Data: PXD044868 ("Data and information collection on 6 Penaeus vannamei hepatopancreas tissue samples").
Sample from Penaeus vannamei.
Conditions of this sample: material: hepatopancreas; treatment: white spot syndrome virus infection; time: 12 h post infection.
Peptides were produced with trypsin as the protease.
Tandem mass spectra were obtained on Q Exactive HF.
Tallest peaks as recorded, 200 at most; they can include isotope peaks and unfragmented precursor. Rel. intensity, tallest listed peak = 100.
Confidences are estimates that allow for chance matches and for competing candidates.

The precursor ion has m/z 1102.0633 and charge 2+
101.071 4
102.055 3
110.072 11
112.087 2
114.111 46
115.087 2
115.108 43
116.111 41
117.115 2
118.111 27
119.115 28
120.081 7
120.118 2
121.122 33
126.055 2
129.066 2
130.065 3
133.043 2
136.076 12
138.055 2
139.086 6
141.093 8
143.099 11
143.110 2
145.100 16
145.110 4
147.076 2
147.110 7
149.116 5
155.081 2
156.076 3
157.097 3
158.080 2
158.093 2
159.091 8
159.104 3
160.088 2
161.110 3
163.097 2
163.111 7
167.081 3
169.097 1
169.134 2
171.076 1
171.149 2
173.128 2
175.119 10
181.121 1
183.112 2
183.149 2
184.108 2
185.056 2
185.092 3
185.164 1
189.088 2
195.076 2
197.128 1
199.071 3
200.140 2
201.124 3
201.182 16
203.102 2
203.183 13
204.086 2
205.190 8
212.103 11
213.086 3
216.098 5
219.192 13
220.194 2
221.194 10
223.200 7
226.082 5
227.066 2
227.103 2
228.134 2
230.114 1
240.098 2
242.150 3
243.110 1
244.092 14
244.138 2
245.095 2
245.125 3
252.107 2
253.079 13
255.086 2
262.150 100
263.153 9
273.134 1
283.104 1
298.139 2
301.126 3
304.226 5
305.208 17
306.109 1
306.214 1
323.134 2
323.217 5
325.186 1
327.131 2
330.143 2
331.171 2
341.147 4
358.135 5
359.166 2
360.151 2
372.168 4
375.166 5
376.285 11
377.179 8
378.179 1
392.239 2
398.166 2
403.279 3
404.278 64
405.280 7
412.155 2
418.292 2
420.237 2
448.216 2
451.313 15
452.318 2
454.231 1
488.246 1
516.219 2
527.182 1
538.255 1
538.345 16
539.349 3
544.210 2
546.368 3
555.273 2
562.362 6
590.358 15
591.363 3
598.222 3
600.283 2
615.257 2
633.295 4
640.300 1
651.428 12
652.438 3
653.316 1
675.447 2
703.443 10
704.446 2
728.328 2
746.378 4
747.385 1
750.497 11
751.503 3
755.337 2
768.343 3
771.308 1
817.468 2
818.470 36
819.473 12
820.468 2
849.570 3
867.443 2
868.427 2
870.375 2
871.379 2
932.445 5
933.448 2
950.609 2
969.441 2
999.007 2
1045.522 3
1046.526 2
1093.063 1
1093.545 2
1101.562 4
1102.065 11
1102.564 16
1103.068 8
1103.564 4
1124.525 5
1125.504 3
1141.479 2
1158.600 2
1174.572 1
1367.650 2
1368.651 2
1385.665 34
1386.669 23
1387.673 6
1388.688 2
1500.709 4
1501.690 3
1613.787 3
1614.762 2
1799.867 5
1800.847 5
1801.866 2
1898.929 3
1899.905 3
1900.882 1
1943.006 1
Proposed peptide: (+304.21)-VWLDPNEIGEIGQAN(+0.98)SR
Confidence in the match: very strong, 99%
Error: -4.7 ppm
Share of listed intensity explained: 61%
Peak labels: 175.119: y1+ | 262.150: y2+ | 377.179: y3+ | 448.216: y4+ | 633.295: y6+ | 746.378: y7+ | 932.445: y9+ | 1045.522: y10+ | 1174.572: y11+ | 1385.665: y13+ | 1500.709: y14+ | 1613.787: y15+ | 1799.867: y16+ | 404.278: b1+ | 590.358: b2+ | 703.443: b3+ | 818.470: b4+ | 1158.600: b7+ | 158.093: y1-NH3+ | 244.138: y2-H2O+ | 245.125: y2-NH3+ | 359.166: y3-H2O+ | 360.151: y3-NH3+ | 1367.650: y13-H2O+ | 1368.651: y13-NH3+ | 376.285: a1+ | 562.362: a2+ | 675.447: a3+ | 1093.063: prec-H2O++ | 1093.545: prec-NH3++ | 1102.065: prec++ | 184.108: int PN-CO | 185.092: int DP-CO | 212.103: int PN | 213.086: int DP | 216.098: int NE-CO | 226.082: int NE-H2O | 244.092: int NE | 323.134: int PNE-H2O | 327.131: int DPN | 341.147: int PNE | 454.231: int PNEI | 101.071: immonium Q | 102.055: immonium E | 112.087: immonium R-NH3 | 159.091: immonium W | 114.111: tag reporter | 115.108: tag reporter | 116.111: tag reporter | 117.115: tag reporter | 118.111: tag reporter | 119.115: tag reporter | 120.118: tag reporter | 121.122: tag reporter | 245.095: int NE 13C | 263.153: y2+ 13C | 378.179: y3+ 13C | 405.280: b1+ 13C | 591.363: b2+ 13C | 704.446: b3+ 13C | 747.385: y7+ 13C | 819.473: b4+ 13C | 933.448: y9+ 13C | 1046.526: y10+ 13C | 1102.564: prec++ 13C | 1103.068: prec++ 13C2 | 1103.564: prec++ 13C3 | 1386.669: y13+ 13C | 1387.673: y13+ 13C2 | 1388.688: y13+ 13C3